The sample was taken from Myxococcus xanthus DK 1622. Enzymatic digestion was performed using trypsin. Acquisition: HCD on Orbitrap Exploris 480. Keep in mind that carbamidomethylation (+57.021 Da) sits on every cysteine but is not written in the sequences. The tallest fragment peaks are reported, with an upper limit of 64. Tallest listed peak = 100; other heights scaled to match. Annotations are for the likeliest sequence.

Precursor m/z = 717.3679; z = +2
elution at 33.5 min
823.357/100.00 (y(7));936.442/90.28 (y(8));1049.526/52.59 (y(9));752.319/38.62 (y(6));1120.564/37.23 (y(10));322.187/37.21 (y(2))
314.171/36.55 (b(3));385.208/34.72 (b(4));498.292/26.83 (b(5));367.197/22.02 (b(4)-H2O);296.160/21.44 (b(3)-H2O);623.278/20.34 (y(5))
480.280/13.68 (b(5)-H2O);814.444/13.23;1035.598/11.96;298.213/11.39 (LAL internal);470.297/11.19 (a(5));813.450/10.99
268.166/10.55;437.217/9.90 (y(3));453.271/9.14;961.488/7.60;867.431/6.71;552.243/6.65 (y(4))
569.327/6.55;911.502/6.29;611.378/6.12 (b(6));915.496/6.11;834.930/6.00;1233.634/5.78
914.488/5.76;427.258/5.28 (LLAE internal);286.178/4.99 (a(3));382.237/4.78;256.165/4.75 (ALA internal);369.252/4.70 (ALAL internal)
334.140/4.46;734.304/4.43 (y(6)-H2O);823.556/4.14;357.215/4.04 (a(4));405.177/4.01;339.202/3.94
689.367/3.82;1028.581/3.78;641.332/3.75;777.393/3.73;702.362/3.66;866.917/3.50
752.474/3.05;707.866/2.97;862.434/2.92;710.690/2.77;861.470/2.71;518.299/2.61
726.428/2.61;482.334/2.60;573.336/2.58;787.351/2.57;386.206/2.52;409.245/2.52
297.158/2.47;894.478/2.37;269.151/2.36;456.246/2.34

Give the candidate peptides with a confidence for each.
1. EALALLAEADDFR (prob. 99%)